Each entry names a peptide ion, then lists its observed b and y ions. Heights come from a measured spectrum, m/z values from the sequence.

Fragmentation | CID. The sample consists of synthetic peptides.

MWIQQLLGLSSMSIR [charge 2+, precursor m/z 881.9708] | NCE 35
288.203(3.0) "y(2)"
318.127(7.0) "b(2)"
375.235(12.0) "y(3)"
397.215(2.0) "y(7)++"
425.726(2.0) "y(8)++"
431.211(5.0) "b(3)"
482.268(2.0) "y(9)++"
506.276(8.0) "y(4)"
538.810(2.0) "y(10)++"
559.270(5.0) "b(4)"
593.308(29.0) "y(5)"
602.840(2.0) "y(11)++"
666.869(6.0) "y(12)++"
680.340(68.0) "y(6)"
687.328(10.0) "b(5)"
723.411(15.0) "y(13)++"
793.424(20.0) "y(7)"
800.412(23.0) "b(6)"
816.451(9.0) "y(14)++"
850.445(100.0) "y(8)"
913.496(32.0) "b(7)"
963.529(42.0) "y(9)"
970.518(14.0) "b(8)"
1076.613(20.0) "y(10)"
1083.602(49.0) "b(9)"
1170.634(16.0) "b(10)"
1204.672(17.0) "y(11)"
1257.666(3.0) "b(11)"
1332.730(16.0) "y(12)"
1388.707(7.0) "b(12)"
1445.814(6.0) "y(13)"
1475.739(5.0) "b(13)"
1588.823(3.0) "b(14)"

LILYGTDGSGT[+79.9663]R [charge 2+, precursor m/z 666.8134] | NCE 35
227.175(35.0) "b(2)"
340.259(32.0) "b(3)"
356.133(3.0) "y(2)"
387.145(7.0) "y(7)++"
413.154(5.0) "y(3)"
415.656(6.0) "y(8)++"
497.187(6.0) "y(9)++"
500.186(4.0) "y(4)"
503.323(17.0) "b(4)"
553.729(100.0) "y(10)++"
557.208(28.0) "y(5)"
560.344(24.0) "b(5)"
610.271(55.0) "y(11)++"
661.392(2.0) "b(6)"
773.283(23.0) "y(7)"
776.419(16.0) "b(7)"
830.304(67.0) "y(8)"
833.440(2.0) "b(8)"
920.472(8.0) "b(9)"
977.494(2.0) "b(10)"
993.367(60.0) "y(9)"
1106.451(43.0) "y(10)"
1158.508(1.0) "b(11)"

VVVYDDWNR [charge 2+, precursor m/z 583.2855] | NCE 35
199.144(21.0) "b(2)"
289.162(2.0) "y(2)"
298.213(14.0) "b(3)"
461.276(6.0) "b(4)"
475.241(8.0) "y(3)"
484.217(29.0) "y(7)++"
533.751(3.0) "y(8)++"
576.303(2.0) "b(5)"
590.268(5.0) "y(4)"
691.330(2.0) "b(6)"
705.295(26.0) "y(5)"
868.358(63.0) "y(6)"
877.409(2.0) "b(7)"
967.427(100.0) "y(7)"
991.452(3.0) "b(8)"
1066.495(1.0) "y(8)"

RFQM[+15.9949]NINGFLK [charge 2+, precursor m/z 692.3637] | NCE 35
260.197(33.3) "y(2)"
464.287(50.0) "y(4)"
489.235(50.0) "b(8)++"
540.779(16.7) "y(9)++"
562.769(16.7) "b(9)++"
578.330(33.3) "y(5)"
579.271(33.3) "b(4)"
619.311(33.3) "b(10)++"
806.398(50.0) "b(6)"
920.441(33.3) "b(7)"
977.462(33.3) "b(8)"
1124.531(100.0) "b(9)"
1237.615(83.3) "b(10)"

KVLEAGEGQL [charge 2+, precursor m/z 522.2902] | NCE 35
228.171(6.0) "b(2)"
260.160(3.0) "y(2)"
299.682(7.0) "b(6)++"
317.182(17.0) "y(3)"
341.255(39.0) "b(3)"
392.714(4.0) "b(8)++"
446.225(5.0) "y(4)"
456.743(100.0) "b(9)++"
470.297(73.0) "b(4)"
503.246(40.0) "y(5)"
541.334(53.0) "b(5)"
574.283(64.0) "y(6)"
598.356(9.0) "b(6)"
703.326(47.0) "y(7)"
727.398(58.0) "b(7)"
784.420(15.0) "b(8)"
816.410(15.0) "y(8)"
912.479(64.0) "b(9)"
915.478(3.0) "y(9)"

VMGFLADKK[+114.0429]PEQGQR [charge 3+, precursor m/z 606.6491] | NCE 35
231.116(9.0) "b(2)"
288.138(5.0) "b(3)"
357.680(10.0) "y(6)++"
360.199(2.0) "y(3)"
435.206(5.0) "b(4)"
478.749(5.0) "y(7)++"
488.258(6.0) "y(4)"
542.797(9.0) "y(8)++"
548.290(7.0) "b(5)"
552.797(18.0) "b(9)++"
600.310(9.0) "y(9)++"
601.324(1.0) "b(10)++"
617.300(5.0) "y(5)"
619.327(2.0) "b(6)"
635.829(37.0) "y(10)++"
665.845(2.0) "b(11)++"
692.371(41.0) "y(11)++"
714.353(20.0) "y(6)"
729.874(3.0) "b(12)++"
734.354(5.0) "b(7)"
758.385(2.0) "b(13)++"
765.905(16.0) "y(12)++"
794.416(100.0) "y(13)++"
822.414(1.0) "b(14)++"
859.936(12.0) "y(14)++"
862.449(2.0) "b(8)"
956.491(2.0) "y(7)"
1104.587(3.0) "b(9)"

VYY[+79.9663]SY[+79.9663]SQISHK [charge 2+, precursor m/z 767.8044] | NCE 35
263.139(13.0) "b(2)"
284.172(5.0) "y(2)"
306.677(1.0) "y(5)++"
371.204(20.0) "y(3)"
471.708(6.0) "y(7)++"
484.288(15.0) "y(4)"
506.169(85.0) "b(3)"
515.224(3.0) "y(8)++"
593.201(20.0) "b(4)"
612.346(13.0) "y(5)"
636.739(100.0) "y(9)++"
694.752(10.0) "b(10)++"
699.378(25.0) "y(6)"
718.270(93.0) "y(10)++"
836.230(2.0) "b(5)"
923.262(2.0) "b(6)"
942.408(15.0) "y(7)"
1029.440(82.0) "y(8)"
1051.321(5.0) "b(7)"
1164.405(11.0) "b(8)"
1251.437(2.0) "b(9)"
1272.470(48.0) "y(9)"
1388.496(8.0) "b(10)"
1435.533(2.0) "y(10)"

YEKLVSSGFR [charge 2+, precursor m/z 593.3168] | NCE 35
293.113(9.0) "b(2)"
322.187(1.0) "y(2)"
379.209(5.0) "y(3)"
421.208(13.0) "b(3)"
447.264(82.0) "y(8)++"
466.241(11.0) "y(4)"
506.261(3.0) "b(9)++"
511.785(8.0) "y(9)++"
534.292(45.0) "b(4)"
553.273(69.0) "y(5)"
633.361(24.0) "b(5)"
652.341(100.0) "y(6)"
720.393(4.0) "b(6)"
765.425(84.0) "y(7)"
807.425(3.0) "b(7)"
893.520(25.0) "y(8)"
1011.515(2.0) "b(9)"

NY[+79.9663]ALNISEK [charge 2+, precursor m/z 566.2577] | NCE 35
276.155(4.0) "y(2)"
352.203(2.0) "y(6)++"
358.080(58.0) "b(2)"
363.187(36.0) "y(3)"
429.117(34.0) "b(3)"
476.271(17.0) "y(4)"
509.236(18.0) "y(8)++"
542.201(29.0) "b(4)"
590.314(58.0) "y(5)"
656.244(9.0) "b(5)"
703.398(61.0) "y(6)"
769.328(19.0) "b(6)"
774.436(100.0) "y(7)"
985.403(3.0) "b(8)"
1017.465(12.0) "y(8)"

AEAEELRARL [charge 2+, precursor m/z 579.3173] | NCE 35
201.087(8.0) "b(2)"
314.716(20.0) "y(5)++"
359.240(8.0) "y(3)"
379.238(12.0) "y(6)++"
479.277(100.0) "y(8)++"
513.770(56.0) "b(9)++"
515.341(16.0) "y(4)"
543.799(8.0) "y(9)++"
799.394(4.0) "b(7)"
870.432(8.0) "b(8)"

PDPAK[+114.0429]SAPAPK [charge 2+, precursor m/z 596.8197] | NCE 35
213.087(3.0) "b(2)"
244.166(6.0) "y(2)"
381.177(1.0) "b(4)"
406.735(1.0) "y(7)++"
412.255(7.0) "y(4)"
483.293(4.0) "y(5)"
490.780(100.0) "y(9)++"
548.293(4.0) "y(10)++"
570.325(10.0) "y(6)"
623.315(3.0) "b(5)"
710.347(1.0) "b(6)"
781.384(4.0) "b(7)"
812.462(4.0) "y(7)"
883.500(2.0) "y(8)"
949.474(6.0) "b(9)"
980.552(10.0) "y(9)"

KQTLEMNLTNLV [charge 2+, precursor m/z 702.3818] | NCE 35
231.170(4.0) "y(2)"
345.213(2.0) "y(3)"
358.208(2.0) "b(3)"
446.261(4.0) "y(4)"
471.293(7.0) "b(4)"
479.755(2.0) "b(8)++"
530.279(3.0) "b(9)++"
559.345(4.0) "y(5)"
587.300(33.0) "b(10)++"
600.335(14.0) "b(5)"
643.842(100.0) "b(11)++"
673.388(11.0) "y(6)"
731.376(12.0) "b(6)"
804.428(7.0) "y(7)"
845.419(7.0) "b(7)"
933.471(5.0) "y(8)"
958.503(16.0) "b(8)"
1046.555(2.0) "y(9)"
1059.550(12.0) "b(9)"
1147.603(2.0) "y(10)"
1173.593(14.0) "b(10)"